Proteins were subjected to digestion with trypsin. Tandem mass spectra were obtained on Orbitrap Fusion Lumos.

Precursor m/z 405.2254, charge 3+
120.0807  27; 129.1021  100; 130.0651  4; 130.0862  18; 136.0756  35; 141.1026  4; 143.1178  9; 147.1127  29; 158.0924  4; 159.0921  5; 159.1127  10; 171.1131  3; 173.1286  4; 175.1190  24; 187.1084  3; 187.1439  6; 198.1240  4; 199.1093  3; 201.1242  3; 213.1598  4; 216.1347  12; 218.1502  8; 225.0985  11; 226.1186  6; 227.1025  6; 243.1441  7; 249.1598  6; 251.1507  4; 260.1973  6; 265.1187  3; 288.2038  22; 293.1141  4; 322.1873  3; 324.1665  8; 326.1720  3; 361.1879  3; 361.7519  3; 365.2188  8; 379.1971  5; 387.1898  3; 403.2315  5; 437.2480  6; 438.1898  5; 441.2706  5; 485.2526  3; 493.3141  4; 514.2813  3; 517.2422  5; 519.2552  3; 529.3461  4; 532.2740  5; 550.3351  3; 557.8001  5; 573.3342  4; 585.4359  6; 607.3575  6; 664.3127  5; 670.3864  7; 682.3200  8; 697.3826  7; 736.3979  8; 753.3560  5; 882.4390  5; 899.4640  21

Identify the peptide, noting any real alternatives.
1. VSKYENKFAK	almost certain

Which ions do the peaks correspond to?
120.0807: imm. F, 129.1021: y1-18, 130.0862: y1-17, 136.0756: imm. Y, 147.1127: y1, 159.1127: a2, 187.1084: b2, 201.1242: y2-17, 218.1502: y2, 361.1879: internal SKY-18, 365.2188: y3, 379.1971: internal SKY, 493.3141: y4, 514.2813: y8^2, 519.2552: internal ENKF, 557.8001: y9^2, 607.3575: y5, 736.3979: y6, 882.4390: y7-17, 899.4640: y7

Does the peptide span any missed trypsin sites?
2, on the C-terminal side of K3 and K7.

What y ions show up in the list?
y1, y2, y3, y4, y5, y6, y7, y8 and y9.

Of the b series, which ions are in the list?
b2.

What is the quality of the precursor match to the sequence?
Expected m/z 405.2240; deviation +3.4 ppm.